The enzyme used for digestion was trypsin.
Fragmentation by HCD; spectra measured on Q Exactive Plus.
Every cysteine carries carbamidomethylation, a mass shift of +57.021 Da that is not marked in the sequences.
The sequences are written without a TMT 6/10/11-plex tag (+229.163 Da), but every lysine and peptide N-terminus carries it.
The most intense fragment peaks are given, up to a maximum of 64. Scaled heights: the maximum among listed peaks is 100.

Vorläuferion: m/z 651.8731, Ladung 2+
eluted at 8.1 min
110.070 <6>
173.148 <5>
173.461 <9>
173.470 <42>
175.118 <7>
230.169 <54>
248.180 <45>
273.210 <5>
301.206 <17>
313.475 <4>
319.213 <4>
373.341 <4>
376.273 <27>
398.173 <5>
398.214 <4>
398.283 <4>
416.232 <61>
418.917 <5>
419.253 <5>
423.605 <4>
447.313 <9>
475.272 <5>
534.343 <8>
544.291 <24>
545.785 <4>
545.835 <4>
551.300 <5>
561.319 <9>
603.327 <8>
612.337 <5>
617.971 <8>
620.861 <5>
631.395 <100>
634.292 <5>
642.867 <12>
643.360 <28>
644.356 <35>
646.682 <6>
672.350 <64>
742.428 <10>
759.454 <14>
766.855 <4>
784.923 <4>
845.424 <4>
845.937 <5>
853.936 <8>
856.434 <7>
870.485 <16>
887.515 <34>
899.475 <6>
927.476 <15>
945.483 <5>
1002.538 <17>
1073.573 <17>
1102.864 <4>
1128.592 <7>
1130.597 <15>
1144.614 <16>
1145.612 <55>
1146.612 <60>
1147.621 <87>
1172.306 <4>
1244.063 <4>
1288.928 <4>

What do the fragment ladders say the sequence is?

The precursor appears at m/z 651.8731 with charge 2+; its neutral mass is 1301.732 Da.

We read the y series from the C-terminus, starting from water plus a proton (19.018):
y1 376.273: +357.255 = K(+229.16)
y2 447.313: +71.040 = A
y3 534.343: +87.030 = S
y4 631.395: +97.052 = P
y5 759.454: +128.059 = Q
y6 887.515: +128.061 = Q
y7 1002.538: +115.023 = D
MH+ exceeds the last y ion by 300.20, corresponding to A with the terminal +229.16

b series, read from the N-terminus, beginning at a proton (1.007):
b1 301.206: +300.199 = A with the terminal +229.16
b2 416.232: +115.026 = D
b3 544.291: +128.059 = Q
b4 672.350: +128.059 = Q
b6 856.434: +184.084 = a gap that could be P + S
b7 927.476: +71.042 = A
Last b -> MH+ - H2O (whole peptide): 357.25 = K(+229.16)

The peptide that matches is ADQQPSAK, with a calculated mass of 1301.735 Da.

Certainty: 99%
Peak annotations: y_1 (376.273); y_2 (447.313); y_3 (534.343); y_4 (631.395); y_5 (759.454); y_6 (887.515); y_7 (1002.538); b_1 (301.206); b_2 (416.232); b_3 (544.291); b_4 (672.350); b_6 (856.434); b_7 (927.476); y_5-NH3 (742.428); y_6-NH3 (870.485); a_1 (273.210); a_4 (644.356); a_7 (899.475); precursor-H2O++ (642.867); precursor-NH3++ (643.360); whole tag (230.169)